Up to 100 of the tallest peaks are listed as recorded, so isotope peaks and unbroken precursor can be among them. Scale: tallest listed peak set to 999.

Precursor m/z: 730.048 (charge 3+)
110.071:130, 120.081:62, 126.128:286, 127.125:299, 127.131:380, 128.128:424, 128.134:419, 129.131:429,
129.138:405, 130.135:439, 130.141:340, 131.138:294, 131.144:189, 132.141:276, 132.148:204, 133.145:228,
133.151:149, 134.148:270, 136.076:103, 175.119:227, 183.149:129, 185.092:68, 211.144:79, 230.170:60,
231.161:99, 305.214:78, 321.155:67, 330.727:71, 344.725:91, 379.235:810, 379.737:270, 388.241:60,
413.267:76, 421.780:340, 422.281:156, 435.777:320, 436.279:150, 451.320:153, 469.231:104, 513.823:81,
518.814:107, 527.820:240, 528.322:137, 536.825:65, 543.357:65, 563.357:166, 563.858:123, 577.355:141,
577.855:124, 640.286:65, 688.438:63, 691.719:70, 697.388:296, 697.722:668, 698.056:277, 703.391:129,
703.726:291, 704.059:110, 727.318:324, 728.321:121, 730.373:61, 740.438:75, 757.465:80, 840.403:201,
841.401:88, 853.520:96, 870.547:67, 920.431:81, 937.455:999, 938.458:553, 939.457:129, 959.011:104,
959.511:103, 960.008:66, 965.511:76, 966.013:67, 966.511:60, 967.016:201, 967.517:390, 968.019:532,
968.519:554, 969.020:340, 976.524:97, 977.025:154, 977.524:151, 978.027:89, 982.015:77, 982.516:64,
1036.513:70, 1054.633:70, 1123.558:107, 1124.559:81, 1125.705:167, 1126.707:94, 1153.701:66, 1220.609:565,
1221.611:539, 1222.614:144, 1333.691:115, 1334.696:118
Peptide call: (+304.21)-RVQS(+79.97)LPSVPLSC(+57.02)AAYR
Chance of being right: 99%
Modifications: a TMTpro tag on the N-terminus, phosphorylation on S4 and carbamidomethylation on C12 | Monoisotopic mass: 2187.1196 Da | Protein match: Patatin-like phospholipase domain-containing protein 2 (PNPLA2, Q96AD5) | Position in protein: 401-416 | Protein's organism: Homo sapiens | Precursor neutral mass: 2187.122 Da | Order taken from the database: V2-Q3, S7-V8, C12-Y15
Fragment matches:
175.119: y1
640.286: y5
727.318: y6
840.403: y7
937.455: y8
469.231: y8^2
1123.558: y10
1220.609: y11
1333.691: y12
231.161: b1^2
688.438: b3
344.725: b3^2
321.155: y2-NH3
920.431: y8-NH3
543.357: b2-NH3
757.465: b4-H3PO4
379.235: b4-H3PO4^2
870.547: b5-H3PO4
435.777: b5-H3PO4^2
1054.633: b7-H3PO4
527.820: b7-H3PO4^2
1153.701: b8-H3PO4
577.355: b8-H3PO4^2
697.388: parent-H3PO4^3
183.149: internal-LP-CO
185.092: internal-PS
211.144: internal-LP
136.076: Imm-Y
305.214: whole tag
126.128: reporter ion
127.125: reporter ion
127.131: reporter ion
128.128: reporter ion
128.134: reporter ion
129.131: reporter ion
129.138: reporter ion
130.135: reporter ion
130.141: reporter ion
131.138: reporter ion
131.144: reporter ion
132.141: reporter ion
132.148: reporter ion
133.145: reporter ion
133.151: reporter ion
134.148: reporter ion
379.737: b4-H3PO4^2 iso1
436.279: b5-H3PO4^2 iso1
528.322: b7-H3PO4^2 iso1
577.855: b8-H3PO4^2 iso1
697.722: parent-H3PO4^3 iso1
698.056: parent-H3PO4^3 iso2
728.321: y6 iso1
841.401: y7 iso1
938.458: y8 iso1
939.457: y8 iso2
1124.559: y10 iso1
1221.611: y11 iso1
1222.614: y11 iso2
1334.696: y12 iso1

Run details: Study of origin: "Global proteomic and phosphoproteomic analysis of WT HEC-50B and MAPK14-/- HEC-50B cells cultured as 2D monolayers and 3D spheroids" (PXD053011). Derived from Homo sapiens. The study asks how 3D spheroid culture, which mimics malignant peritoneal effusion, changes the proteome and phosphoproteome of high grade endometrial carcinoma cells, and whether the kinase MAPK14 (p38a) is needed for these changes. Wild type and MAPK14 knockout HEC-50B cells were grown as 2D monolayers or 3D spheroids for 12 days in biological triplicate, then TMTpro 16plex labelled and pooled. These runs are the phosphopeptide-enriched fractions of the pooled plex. Sample details: strain: HEC-50B; material: cells; time: 12 days culture; extract: phosphopeptides (Fe-NTA enrichment); mixed conditions: wild type and MAPK14 knockout, 2D monolayer and 3D spheroid; fraction: 4. Proteins were subjected to digestion with trypsin. Instrument and fragmentation method: Orbitrap Exploris 480, HCD.